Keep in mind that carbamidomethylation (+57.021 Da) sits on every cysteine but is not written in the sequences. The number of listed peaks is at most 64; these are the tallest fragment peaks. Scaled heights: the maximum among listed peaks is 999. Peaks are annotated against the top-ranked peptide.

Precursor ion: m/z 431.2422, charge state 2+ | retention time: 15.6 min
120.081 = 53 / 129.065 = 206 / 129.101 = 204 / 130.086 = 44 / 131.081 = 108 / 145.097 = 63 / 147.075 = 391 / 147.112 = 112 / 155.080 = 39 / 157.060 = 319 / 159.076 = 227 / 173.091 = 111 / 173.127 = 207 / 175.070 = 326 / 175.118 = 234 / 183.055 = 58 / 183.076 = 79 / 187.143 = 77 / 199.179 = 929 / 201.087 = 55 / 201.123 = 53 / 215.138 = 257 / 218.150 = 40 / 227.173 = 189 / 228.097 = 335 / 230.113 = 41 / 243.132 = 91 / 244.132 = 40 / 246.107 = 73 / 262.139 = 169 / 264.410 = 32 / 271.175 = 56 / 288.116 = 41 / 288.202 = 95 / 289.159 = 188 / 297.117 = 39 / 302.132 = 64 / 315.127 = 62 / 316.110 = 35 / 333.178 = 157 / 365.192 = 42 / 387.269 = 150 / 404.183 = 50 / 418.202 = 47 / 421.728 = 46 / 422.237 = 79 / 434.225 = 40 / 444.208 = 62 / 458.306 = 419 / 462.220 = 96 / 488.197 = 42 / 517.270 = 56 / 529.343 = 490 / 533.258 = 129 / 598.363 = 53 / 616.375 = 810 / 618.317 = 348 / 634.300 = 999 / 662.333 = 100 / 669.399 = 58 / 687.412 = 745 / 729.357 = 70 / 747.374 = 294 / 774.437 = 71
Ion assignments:
175.12 → y1+
288.20 → y2+
387.27 → y3+
458.31 → y4+
529.34 → y5+
616.38 → y6+
687.41 → y7+
774.44 → y8+
175.07 → b2+
246.11 → b3+
271.18 → y2-NH3+
598.36 → y6-H2O+
669.40 → y7-H2O+
157.06 → b2-H2O+
228.10 → b3-H2O+
315.13 → b4-H2O+
147.08 → a2+
422.24 → precursor-H2O++
131.08 → int SA-CO
159.08 → int SA
230.11 → int ASA
Best candidate: SSASAAVIR 99%
Monoisotopic mass: 860.4716 Da | Precursor error: -2.0 ppm | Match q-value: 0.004 | From protein: Myosin-4 (unc-54, P02566) | Position in protein: 1945-1953 | Taxon: Caenorhabditis elegans | Termini: one end was not made by the enzyme | Residues whose order the peaks leave open: none

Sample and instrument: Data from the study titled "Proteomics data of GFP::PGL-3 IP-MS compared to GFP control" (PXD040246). In terms of species, the sample is from Caenorhabditis elegans. The sample: material: embryos; treatment: heat stress (26 °C); extract: GFP-Trap immunoprecipitation. Digestion protease: trypsin. Spectra were acquired by HCD fragmentation; the instrument was Orbitrap Exploris 480.